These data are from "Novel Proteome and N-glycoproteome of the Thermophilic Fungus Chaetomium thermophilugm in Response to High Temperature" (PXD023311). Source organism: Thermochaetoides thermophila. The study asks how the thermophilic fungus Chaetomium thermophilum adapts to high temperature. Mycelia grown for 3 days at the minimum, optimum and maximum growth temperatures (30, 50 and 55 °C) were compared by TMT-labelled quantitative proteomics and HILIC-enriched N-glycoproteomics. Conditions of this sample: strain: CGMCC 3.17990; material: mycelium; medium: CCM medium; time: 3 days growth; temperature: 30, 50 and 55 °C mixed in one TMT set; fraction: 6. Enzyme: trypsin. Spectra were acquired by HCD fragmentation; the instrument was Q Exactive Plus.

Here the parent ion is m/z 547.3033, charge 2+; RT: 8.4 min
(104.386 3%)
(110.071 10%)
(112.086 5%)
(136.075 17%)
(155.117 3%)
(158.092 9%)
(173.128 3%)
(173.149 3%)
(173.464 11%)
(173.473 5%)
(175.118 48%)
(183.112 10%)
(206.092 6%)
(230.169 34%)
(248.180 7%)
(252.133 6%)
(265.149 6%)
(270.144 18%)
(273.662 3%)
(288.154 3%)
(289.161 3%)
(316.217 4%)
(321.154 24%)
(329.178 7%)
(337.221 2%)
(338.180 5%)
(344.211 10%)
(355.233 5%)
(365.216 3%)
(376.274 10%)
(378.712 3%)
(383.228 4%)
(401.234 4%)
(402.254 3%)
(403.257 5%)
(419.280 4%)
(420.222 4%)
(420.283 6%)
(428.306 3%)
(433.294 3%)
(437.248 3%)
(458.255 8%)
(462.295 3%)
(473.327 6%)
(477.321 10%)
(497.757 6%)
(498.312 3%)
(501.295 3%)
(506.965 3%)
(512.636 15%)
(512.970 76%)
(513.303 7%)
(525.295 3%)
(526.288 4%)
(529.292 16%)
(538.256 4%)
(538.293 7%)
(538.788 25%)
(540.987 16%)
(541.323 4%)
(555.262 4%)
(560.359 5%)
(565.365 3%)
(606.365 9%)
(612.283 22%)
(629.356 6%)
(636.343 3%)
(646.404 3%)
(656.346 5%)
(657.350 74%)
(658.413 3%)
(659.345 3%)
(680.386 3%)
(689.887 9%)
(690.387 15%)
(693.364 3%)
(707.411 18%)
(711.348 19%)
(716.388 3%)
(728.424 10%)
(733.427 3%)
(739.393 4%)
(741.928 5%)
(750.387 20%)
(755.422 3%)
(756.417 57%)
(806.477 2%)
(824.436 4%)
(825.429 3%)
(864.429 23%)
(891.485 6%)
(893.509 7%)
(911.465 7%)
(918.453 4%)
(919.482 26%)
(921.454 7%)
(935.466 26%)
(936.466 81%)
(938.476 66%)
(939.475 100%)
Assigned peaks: 175.118 y1+ +R | 338.180 y2+ +Y | 437.248 y3+ +V | 636.343 y5+ +AQ | 693.364 y6+ +G | 750.387 y7+ +G | 344.211 b1+ +(tmt)-N | 401.234 b2+ +G | 458.255 b3+ +G | 529.292 b4+ +A | 657.350 b5+ +Q | 756.417 b6+ +V | 919.482 b7+ +Y | 158.092 y1-NH3+ | 321.154 y2-NH3+ | 420.222 y3-NH3+ | 739.393 b6-NH3+ | 316.217 a1+ | 501.295 a4+ | 629.356 a5+ | 728.424 a6+ | 891.485 a7+ | 538.293 precursor-H2O++ | 538.788 precursor-NH3++ | 112.086 Imm-R-NH3 | 136.075 Imm-Y | 230.169 cleaved tag
Assignment: (tmt)-NGGAQVYR (confidence 90%)
Intensity explained: 36% | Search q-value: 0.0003 | Species: Chaetomium thermophilum | Observed mass: 1092.592 Da | Order not shown by the fragments: none